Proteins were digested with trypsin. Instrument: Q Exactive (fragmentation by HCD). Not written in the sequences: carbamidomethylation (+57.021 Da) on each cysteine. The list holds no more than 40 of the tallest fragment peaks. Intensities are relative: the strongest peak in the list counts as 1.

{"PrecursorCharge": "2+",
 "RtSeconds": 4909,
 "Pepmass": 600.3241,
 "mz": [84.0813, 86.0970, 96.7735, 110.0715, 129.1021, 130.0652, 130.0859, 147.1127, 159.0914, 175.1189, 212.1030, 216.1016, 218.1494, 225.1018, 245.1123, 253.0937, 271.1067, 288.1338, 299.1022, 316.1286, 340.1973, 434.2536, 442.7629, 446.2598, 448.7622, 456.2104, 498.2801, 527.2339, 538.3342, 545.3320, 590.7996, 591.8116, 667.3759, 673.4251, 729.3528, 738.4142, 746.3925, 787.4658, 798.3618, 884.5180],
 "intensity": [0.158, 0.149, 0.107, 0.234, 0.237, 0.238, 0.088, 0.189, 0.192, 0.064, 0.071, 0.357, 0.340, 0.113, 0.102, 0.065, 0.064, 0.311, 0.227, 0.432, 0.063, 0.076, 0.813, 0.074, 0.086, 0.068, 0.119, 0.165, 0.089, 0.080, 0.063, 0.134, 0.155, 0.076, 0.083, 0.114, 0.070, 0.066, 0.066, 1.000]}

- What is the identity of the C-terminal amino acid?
  The residue is lysine (K).

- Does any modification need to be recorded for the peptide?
  No, nothing to report.

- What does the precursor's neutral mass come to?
  The m/z less the proton mass (1.00728), all multiplied by 2, is 1198.634 Da.

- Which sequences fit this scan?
  WEPNKVVEAK (0.99)

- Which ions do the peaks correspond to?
  84.0813 → imm(K-NH3)
129.1021 → y1-H2O
130.0859 → y1-NH3
147.1127 → y1
159.0914 → imm(W)
212.1030 → PN internal
218.1494 → y2
288.1338 → a2
316.1286 → b2
340.1973 → PNK internal
434.2536 → y8-NH3²⁺
442.7629 → y8²⁺
446.2598 → y4
498.2801 → y9-H2O²⁺
538.3342 → PNKVV internal
545.3320 → y5
591.8116 → parent-NH3²⁺
667.3759 → PNKVVE internal
673.4251 → y6
787.4658 → y7
884.5180 → y8

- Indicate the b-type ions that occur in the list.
  b2.